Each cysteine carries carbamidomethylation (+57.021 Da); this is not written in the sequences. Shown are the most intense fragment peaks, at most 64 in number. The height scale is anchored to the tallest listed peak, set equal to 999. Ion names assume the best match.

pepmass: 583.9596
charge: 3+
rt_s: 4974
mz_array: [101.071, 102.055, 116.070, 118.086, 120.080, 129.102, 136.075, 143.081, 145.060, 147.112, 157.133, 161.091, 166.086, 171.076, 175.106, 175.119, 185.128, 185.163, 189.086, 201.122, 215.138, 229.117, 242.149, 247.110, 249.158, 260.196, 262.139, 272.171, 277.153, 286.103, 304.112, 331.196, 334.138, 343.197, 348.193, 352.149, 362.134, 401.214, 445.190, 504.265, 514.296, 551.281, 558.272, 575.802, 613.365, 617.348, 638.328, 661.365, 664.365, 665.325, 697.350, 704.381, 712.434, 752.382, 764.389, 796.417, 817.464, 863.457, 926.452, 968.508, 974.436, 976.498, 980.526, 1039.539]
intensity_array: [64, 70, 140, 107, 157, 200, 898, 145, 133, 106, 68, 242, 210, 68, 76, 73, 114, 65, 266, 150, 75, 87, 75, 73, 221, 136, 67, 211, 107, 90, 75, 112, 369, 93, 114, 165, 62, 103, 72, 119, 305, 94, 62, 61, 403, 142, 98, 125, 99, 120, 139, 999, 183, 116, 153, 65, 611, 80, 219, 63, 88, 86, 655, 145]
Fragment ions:
a(3) 334.138
y(6) 661.365
y(14)++ 752.382
y(12)++ 638.328
y(9) 976.498
y(1) 175.119
b(2) 247.110
b(3) 362.134
Interpretation: VM(ox)DLADLDSLSGKVDR - 0.90
PTMs: oxidation on M2
Molecular formula: C72H124N20O28S
Precursor mass error: -2.6 ppm
Matched intensity: 9%
Backbone bonds with an ion: 6 of 15
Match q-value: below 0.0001
Residues the ladder does not order: V1-M2, A5-L7, D8-L10, S11-D15
Another precursor seems to contribute: GALTPGKDADIVVLEPR/3 at m/z 584.33, with b(3) 242.149, y(2) 272.171, b(4) 343.197, y(3) 401.214, y(4) 514.296, y(5) 613.365, y(6) 712.434, b(10) 926.452, b(11) 1039.539

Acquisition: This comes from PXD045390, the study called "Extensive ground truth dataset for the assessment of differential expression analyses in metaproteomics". The peptides result from digestion with trypsin. Spectra were acquired by HCD fragmentation; the instrument was Orbitrap Exploris 480.